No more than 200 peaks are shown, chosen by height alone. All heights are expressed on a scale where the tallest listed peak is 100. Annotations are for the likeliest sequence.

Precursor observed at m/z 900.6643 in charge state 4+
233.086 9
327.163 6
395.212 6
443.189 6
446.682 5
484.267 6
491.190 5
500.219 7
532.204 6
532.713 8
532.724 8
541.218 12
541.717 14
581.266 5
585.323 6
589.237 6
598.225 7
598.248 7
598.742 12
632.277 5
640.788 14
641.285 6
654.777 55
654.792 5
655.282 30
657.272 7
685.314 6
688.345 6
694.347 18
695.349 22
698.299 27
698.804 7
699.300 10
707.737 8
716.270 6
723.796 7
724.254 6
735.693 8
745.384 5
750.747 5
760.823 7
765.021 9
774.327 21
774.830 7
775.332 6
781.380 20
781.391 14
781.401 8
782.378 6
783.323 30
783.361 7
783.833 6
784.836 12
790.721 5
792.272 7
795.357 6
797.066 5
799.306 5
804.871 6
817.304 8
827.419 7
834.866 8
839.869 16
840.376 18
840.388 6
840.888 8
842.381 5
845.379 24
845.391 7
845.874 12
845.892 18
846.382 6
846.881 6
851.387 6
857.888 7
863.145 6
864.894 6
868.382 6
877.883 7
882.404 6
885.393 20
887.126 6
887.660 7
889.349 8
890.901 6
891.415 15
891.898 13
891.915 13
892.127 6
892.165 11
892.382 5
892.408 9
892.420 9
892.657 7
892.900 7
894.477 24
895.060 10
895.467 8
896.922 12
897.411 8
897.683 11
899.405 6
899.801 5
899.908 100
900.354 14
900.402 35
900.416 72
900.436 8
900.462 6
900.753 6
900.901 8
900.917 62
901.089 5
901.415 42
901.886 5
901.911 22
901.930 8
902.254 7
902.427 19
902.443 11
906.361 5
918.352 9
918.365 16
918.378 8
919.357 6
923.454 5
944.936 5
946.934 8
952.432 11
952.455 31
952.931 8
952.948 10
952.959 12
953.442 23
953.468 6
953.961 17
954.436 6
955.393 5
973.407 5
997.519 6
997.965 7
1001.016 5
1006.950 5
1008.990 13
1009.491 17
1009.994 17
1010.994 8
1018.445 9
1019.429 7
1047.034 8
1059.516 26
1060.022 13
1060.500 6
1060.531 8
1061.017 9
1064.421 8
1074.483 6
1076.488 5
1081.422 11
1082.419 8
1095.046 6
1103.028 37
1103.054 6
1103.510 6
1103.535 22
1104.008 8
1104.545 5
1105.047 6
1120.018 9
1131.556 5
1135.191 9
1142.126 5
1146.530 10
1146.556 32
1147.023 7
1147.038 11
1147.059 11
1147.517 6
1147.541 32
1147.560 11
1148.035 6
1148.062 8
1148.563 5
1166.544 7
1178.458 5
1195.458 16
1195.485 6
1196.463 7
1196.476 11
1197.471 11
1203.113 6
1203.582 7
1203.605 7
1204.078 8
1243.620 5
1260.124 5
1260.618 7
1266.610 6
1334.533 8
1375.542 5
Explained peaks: y14(2+) = 845.38, y16(2+) +TL = 952.46, y17(2+) +L = 1008.99, y18(2+) +T = 1059.52, y19(2+) +S = 1103.03, y19(3+) = 735.69, y20(2+) +S = 1146.56, y22(2+) +NL = 1260.12, b3 +TPQ = 327.16, b8 = 817.30, b9 +T = 918.37, b10 +Y = 1081.42, b11 +N = 1195.46, y7-NH3 = 891.42, b6-H2O = 581.27, b8-H2O = 799.31, b11-NH3 = 1178.46, y14(2+) isotope = 845.87, y14(2+) 2nd isotope = 846.38, y14(2+) 3rd isotope = 846.88, y16(2+) isotope = 952.96, y16(2+) 2nd isotope = 953.47, y17(2+) isotope = 1009.49, y17(2+) 2nd isotope = 1009.99, y18(2+) isotope = 1060.02, y18(2+) 2nd isotope = 1060.53, b10 isotope = 1082.42, y19(2+) isotope = 1103.54, y20(2+) isotope = 1147.06, y20(2+) 2nd isotope = 1147.56, y20(2+) 3rd isotope = 1148.06, b11 isotope = 1196.46, b11 2nd isotope = 1197.47, y22(2+) isotope = 1260.62
Candidate: TPQNSADCTYNLSSTLTLTSTQYNSHKEYTCK, probability 0.90
Modified residues: none
Chemical formula: C151H235N41O57S2
Mass error: +2.5 ppm
Bonds covered: 11 of 31
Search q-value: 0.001
Measured neutral mass: 3598.628 Da
Order taken from the database: T1-Q3, N4-C8, T17-L18, T19-K32

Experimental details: The sample was prepared from Candidatus Lokiarchaeum ossiferum. Sample conditions: material: formaldehyde-crosslinked cell lysate; treatment: anti-Lokiactin antibody pull-down; extract: immunoprecipitation, on-bead digest. Enzymatic digestion was performed using trypsin. Tandem mass spectra were obtained on timsTOF HT.